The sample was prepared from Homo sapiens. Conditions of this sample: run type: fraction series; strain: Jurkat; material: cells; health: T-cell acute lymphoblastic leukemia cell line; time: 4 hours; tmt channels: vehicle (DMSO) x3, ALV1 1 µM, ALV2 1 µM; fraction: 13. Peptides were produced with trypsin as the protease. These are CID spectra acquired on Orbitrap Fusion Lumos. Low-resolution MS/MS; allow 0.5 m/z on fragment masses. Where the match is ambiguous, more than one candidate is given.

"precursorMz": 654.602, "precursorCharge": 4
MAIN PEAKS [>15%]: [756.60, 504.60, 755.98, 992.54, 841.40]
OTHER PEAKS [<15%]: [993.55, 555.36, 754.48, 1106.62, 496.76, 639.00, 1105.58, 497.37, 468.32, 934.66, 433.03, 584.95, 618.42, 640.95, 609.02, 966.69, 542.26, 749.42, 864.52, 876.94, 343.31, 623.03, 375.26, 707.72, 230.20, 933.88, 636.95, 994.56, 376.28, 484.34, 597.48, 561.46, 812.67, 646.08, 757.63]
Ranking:
1. [TMT6plex]-QM[Oxidation]LMDAGLPVVHC[Carbamidomethyl]PSHIIPVR	0.80
2. [TMT6plex]-QMLM[Oxidation]DAGLPVVHC[Carbamidomethyl]PSHIIPVR	0.10
Protein: 5-aminolevulinate synthase, non-specific, mitochondrial (ALAS1, P13196)
Taxon: Homo sapiens
Observed mass: 2614.379 Da
Interpreted peaks (first sequence): 484.34 y4 | 496.76 b7^2 | 504.60 y13^3 | 555.36 y15-H2O^3 or y15-NH3^3 | 597.48 y5 | 618.42 b3 | 707.72 y12^2 | 749.42 b4 | 755.98 y13^2 | 812.67 y14^2 | 841.40 y15^2 | 864.52 b5 | 992.54 b7 | 993.55 b7 13C | 1105.58 b8